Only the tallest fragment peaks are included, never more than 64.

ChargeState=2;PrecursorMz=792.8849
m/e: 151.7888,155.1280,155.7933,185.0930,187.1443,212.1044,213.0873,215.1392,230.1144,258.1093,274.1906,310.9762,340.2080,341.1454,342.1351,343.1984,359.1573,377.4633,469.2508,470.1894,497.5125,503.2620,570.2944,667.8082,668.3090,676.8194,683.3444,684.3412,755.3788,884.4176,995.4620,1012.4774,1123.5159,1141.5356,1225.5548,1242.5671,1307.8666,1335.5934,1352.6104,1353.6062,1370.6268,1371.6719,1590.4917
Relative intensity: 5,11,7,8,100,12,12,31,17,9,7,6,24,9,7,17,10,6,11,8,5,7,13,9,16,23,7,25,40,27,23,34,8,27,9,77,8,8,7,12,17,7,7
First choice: TLQTEQEANTEGQK[Label:13C(6)15N(2)]
Confidence: 0.99
Mods: a heavy SILAC label on K14
Calculated mass: 1583.7518 Da
Share of listed intensity explained: 82%
Bond coverage: 11 of 13
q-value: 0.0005
Protein: A-kinase anchor protein 9 (AKAP9, Q99996)
Residues: 3390-3403
Organism: Homo sapiens
Precursor neutral mass: 1583.755 Da
Annotation: 155.1280 is y1, 340.2080 is y3, 469.2508 is y4, 570.2944 is y5, 684.3412 is y6, 755.3788 is y7, 884.4176 is y8, 1012.4774 is y9, 1141.5356 is y10, 1242.5671 is y11, 1370.6268 is y12, 215.1392 is b2, 343.1984 is b3, 995.4620 is y9-17, 1123.5159 is y10-18, 1225.5548 is y11-17, 1352.6104 is y12-18, 1353.6062 is y12-17, 676.8194 is y12-18(2+), 683.3444 is b6-18, 187.1443 is a2, 212.1044 is int. QT-18, 230.1144 is int. QT, 258.1093 is int. EQ, 341.1454 is int. QTE-18, 359.1573 is int. QTE

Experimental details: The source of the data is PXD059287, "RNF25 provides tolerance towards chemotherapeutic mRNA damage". The sample comes from Homo sapiens. Sample details: strain: HAP1; material: cells; dose: 5 µM; time: 4 hours; extract: diGly (ubiquitin remnant) peptide enrichment. Enzyme: trypsin. For these measurements the instrument was Q Exactive Plus and fragmentation was done by HCD.